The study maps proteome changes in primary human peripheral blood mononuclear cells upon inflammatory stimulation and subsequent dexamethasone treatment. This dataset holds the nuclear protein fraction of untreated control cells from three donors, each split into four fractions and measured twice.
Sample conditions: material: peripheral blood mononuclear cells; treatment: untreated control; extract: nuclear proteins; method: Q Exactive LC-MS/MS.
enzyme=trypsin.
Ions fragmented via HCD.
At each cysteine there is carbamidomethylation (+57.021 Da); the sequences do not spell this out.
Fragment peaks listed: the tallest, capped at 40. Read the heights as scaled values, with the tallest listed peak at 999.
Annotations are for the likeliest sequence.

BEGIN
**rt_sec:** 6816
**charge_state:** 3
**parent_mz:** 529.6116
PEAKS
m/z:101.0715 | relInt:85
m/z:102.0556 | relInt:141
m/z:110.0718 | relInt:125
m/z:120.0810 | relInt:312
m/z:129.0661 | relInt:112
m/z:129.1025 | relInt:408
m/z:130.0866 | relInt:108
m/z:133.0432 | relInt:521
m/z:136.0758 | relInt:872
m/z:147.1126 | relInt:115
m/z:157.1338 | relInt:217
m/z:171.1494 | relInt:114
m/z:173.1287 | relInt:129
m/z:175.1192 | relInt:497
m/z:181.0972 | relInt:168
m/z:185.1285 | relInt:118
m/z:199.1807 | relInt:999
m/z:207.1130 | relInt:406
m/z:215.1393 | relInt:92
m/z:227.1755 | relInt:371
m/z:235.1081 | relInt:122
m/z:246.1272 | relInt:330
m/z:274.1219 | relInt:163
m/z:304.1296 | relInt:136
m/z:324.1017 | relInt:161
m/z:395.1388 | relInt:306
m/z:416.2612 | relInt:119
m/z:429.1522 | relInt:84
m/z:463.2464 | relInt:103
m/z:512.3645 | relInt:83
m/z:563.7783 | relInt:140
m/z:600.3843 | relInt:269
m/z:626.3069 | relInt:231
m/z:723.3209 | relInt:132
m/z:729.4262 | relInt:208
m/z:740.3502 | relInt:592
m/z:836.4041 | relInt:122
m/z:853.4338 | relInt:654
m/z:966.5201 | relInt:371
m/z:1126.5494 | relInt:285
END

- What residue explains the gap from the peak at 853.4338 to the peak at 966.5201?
  The gap comes to 113.0863. The residue that fits is leucine or isoleucine (L/I), residue mass 113.0841.

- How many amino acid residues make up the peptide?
  Number of residues: 12.

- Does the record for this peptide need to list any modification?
  Modifications to report: none.

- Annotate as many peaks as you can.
  175.1192: y1 +R
463.2464: y3 +CK
626.3069: y4 +Y
740.3502: y5 +N
853.4338: y6 +L
966.5201: y7 +L
1126.5494: y8 +C
563.7783: y8^2+
227.1755: b2 +LL
723.3209: y5-NH3
836.4041: y6-NH3
199.1807: a2
157.1338: int(LA-CO)
185.1285: int(LA)
207.1130: int(AY-CO)
235.1081: int(AY)
246.1272: int(CL-CO)
274.1219: int(CL)
324.1017: int(YC)
395.1388: int(AYC)
133.0432: C(cam) immonium
136.0758: Y immonium

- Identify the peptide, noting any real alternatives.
  LLAYCLLNYCKR
How sure: confident
Other possibilities: none

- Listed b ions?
  b2.

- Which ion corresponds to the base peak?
  m/z 199.1807 is a2: the first 2 residues (LL), charge 1+, minus CO.

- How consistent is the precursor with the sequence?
  The error is +1.3 ppm, given a calculated m/z of 529.6109.

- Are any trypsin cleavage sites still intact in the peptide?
  Yes; the enzyme missed 1, after K11.